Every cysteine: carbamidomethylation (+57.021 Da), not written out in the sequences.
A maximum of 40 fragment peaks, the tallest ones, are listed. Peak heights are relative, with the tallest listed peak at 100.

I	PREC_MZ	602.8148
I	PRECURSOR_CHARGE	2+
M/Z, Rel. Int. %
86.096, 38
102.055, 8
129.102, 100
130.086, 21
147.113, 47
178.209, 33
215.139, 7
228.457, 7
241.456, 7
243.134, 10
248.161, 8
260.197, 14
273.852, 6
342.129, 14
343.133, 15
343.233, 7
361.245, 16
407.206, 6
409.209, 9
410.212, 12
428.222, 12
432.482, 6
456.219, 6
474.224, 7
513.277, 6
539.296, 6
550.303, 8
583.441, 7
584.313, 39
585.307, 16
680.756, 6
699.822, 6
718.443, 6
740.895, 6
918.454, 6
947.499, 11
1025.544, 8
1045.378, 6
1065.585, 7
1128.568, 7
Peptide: not identified
Observed mass: 1203.615 Da

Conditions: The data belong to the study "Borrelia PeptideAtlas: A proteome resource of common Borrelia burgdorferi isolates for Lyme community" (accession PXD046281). The origin of the sample is Borreliella burgdorferi. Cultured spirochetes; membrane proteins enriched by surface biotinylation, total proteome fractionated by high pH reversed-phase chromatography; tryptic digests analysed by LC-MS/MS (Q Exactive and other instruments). Sample conditions: run type: fraction series; strain: B31-5A4; extract: total proteome, high pH reversed-phase fractionation; fraction: fraction 9.